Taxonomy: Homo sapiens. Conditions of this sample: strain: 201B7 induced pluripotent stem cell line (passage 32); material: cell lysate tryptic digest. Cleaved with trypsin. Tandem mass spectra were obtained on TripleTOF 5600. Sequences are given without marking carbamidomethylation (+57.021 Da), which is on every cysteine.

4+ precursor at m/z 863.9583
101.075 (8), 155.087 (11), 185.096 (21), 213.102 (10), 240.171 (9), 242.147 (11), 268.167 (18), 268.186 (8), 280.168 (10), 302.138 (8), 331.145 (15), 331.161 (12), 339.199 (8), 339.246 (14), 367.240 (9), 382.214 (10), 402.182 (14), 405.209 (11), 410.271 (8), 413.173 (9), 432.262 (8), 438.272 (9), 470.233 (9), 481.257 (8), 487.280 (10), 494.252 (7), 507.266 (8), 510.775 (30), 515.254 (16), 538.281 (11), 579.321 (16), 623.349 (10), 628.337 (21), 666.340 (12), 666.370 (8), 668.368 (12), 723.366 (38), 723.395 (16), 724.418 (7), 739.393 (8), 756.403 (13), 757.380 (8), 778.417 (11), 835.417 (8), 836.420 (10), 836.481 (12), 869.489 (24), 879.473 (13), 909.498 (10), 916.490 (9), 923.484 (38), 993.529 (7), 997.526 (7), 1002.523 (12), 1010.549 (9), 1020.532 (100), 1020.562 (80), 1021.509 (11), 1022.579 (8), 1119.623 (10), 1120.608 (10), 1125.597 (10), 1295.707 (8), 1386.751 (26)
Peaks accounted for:
331.145  b3+
339.199  internal-APGL
402.182  b4+
405.209  internal-LGSF
432.262  y4+
510.775  y10++
515.254  b5+
579.321  y5+
628.337  b6+
666.340  y6+
723.366  y7+
739.393  b7-NH3+
756.403  b7+
869.489  b8+
923.484  y9+
997.526  b9+
1002.523  y10-H2O+
1020.562  y10+
1119.623  y11+
1125.597  b10+
1295.707  b12+
1386.751  y14+
Ranking:
#1 AMQALLQIQQGLQTLQTEAPGLVPSLGSFGISR (confidence 90%)
Mods: none; Formula: C152H254N42O47S; Calculated monoisotopic mass: 3451.8497 Da; Error: -13.2 ppm; Share of listed intensity explained: 45%; Protein: Ubiquilin-4 (UBQLN4, Q9NRR5); Protein positions: 465-497; Measured neutral mass: 3451.804 Da; Order not shown by the fragments: A1-Q3, G11-L12, Q13-A19, P20-L22, S25-L26, G30-R33